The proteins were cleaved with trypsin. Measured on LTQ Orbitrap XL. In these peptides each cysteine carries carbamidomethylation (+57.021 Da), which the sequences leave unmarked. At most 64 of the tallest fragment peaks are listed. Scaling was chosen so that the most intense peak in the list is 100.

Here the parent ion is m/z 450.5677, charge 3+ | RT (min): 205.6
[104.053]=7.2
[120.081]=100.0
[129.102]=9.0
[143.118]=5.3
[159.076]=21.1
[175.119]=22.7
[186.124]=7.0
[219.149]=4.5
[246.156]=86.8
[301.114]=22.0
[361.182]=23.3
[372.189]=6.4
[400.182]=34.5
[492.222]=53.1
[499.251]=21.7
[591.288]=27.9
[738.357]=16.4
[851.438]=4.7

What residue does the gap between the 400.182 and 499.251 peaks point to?
Here the gap is 99.069, a match for valine (V) with its residue mass of 99.068.

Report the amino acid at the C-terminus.
Residue: arginine (R).

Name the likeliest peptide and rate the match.
DANVVIFVMDAR
ID confidence: near certain

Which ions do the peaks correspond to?
175.119: y1
246.156: y2
361.182: y3
492.222: y4
591.288: y5
738.357: y6
851.438: y7
301.114: b3
400.182: b4
499.251: b5
159.076: a2
372.189: a4
104.053: imm(M)
120.081: imm(F)

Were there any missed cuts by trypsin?
Missed sites: 0.

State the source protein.
GTPase Der (der, Q88PJ3), residues 274 to 285.

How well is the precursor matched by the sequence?
The computed m/z is 450.5676; the error is therefore +0.3 ppm.

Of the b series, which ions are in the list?
b3, b4 and b5.